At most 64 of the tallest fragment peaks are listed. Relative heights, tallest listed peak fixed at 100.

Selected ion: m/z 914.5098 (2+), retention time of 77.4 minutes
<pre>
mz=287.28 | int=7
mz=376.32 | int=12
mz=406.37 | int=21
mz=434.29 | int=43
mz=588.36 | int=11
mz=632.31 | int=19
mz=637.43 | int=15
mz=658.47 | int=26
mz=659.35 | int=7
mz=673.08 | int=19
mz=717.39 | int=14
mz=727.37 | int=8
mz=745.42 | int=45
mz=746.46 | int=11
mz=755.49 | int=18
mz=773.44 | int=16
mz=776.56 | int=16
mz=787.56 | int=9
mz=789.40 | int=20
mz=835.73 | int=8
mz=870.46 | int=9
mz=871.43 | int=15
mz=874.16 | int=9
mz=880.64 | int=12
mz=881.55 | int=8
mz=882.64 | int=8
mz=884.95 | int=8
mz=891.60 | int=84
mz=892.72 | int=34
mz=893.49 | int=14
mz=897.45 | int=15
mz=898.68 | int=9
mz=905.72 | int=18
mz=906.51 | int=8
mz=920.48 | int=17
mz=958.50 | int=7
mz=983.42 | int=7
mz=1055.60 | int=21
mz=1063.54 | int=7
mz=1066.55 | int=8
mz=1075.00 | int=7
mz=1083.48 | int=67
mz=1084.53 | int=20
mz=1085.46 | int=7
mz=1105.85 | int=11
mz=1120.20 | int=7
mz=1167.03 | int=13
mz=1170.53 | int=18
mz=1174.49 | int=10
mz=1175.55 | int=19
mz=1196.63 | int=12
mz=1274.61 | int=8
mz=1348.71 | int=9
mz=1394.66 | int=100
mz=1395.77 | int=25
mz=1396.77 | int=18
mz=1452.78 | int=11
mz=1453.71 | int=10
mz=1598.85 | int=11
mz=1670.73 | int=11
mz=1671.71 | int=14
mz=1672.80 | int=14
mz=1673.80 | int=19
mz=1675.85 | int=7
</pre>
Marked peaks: y1 376.32 | y4 658.47 | y5 773.44 | y6 920.48 | y7 1083.48 | y8 1196.63 | y10 1394.66 | b1 287.28 | b2 434.29 | b4 632.31 | b5 745.42 | b7 1055.60 | b8 1170.53 | b11 1452.78 | y5-H2O 755.49 | y7-NH3 1066.55 | b5-H2O 727.37 | a2 406.37 | a5 717.39 | prec-H2O++ 905.72 | y4 13C 659.35 | b5 13C 746.46 | y7 13C 1084.53 | y10 13C 1395.77 | b11 13C 1453.71
First choice: (+229.16)-GFPTIYFS(+27.99)PANK(+229.16) (probable)
Formula: C82[13C]8H132N16[15N]2O22; Intensity explained: 52%; Cleavages seen: 8 of 11; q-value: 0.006; Organism: Mus musculus

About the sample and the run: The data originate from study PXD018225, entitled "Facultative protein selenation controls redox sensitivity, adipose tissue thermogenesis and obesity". Sample: Mus musculus. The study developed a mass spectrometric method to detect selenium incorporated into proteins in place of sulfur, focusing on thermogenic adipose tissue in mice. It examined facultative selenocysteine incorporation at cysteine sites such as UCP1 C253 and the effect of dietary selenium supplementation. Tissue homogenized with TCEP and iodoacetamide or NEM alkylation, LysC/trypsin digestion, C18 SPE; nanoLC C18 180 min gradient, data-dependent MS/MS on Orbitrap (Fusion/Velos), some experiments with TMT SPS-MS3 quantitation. Proteolysis was carried out with trypsin. Which instrument and fragmentation? LTQ Orbitrap Velos and CID. The fragment scans are low resolution (about ±0.5 m/z).